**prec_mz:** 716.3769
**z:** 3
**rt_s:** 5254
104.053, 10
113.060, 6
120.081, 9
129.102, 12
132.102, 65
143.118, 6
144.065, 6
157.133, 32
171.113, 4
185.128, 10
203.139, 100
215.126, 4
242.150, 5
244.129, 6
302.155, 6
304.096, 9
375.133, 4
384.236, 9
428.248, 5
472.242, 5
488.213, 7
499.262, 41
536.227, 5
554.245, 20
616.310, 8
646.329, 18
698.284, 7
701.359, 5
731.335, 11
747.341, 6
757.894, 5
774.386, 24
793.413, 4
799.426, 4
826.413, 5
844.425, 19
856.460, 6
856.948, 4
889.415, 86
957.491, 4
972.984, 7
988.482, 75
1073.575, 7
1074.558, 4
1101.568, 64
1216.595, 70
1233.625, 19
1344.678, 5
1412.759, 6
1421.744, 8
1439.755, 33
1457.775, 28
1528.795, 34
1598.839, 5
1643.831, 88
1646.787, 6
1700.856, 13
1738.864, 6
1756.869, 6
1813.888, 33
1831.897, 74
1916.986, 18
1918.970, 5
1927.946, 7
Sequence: RNLDFQDVLDKLADMGIAI (prob. 99%)
PTMs: none | Elemental formula: C94H155N25O30S | Monoisotopic mass: 2146.1092 Da | Intensity explained: 77% | Cleavages seen: 15 of 18 | From protein: RNA-splicing ligase RtcB homolog (Rtcb, Q99LF4) | Position in protein: 441-459 | Order not shown by the fragments: R1-L3, M15-G16
Ions assigned: 104.053 is immonium M, 120.081 is immonium F, 132.102 is y1, 143.118 is int. GI-CO, 171.113 is int. GI, 185.128 is y2-H2O, 203.139 is y2, 242.150 is int. GIA, 244.129 is int. DK, 302.155 is int. MGI, 304.096 is int. DMG, 375.133 is int. ADMG, 384.236 is b3, 428.248 is int. DKLA, 499.262 is b4, 646.329 is b5, 774.386 is b6, 889.415 is b7, 972.984 is b17(2+), 988.482 is b8, 1073.575 is a9, 1101.568 is b9, 1216.595 is b10, 1344.678 is b11, 1439.755 is b12-H2O, 1457.775 is b12, 1528.795 is b13, 1643.831 is b14, 1756.869 is b15-H2O, 1813.888 is b16-H2O, 1831.897 is b16, 1927.946 is b17-NH3

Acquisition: The analysed material came from Mus musculus. FACS-sorted cells or tissue homogenised in 6 M guanidine HCl, 80% acetonitrile precipitation, HLB µElution SPE, reduction and alkylation; nano-flow LC-MS/MS on Q Exactive Plus, data-dependent acquisition, PEAKS identification. Sample preparation did not include digestion with a protease.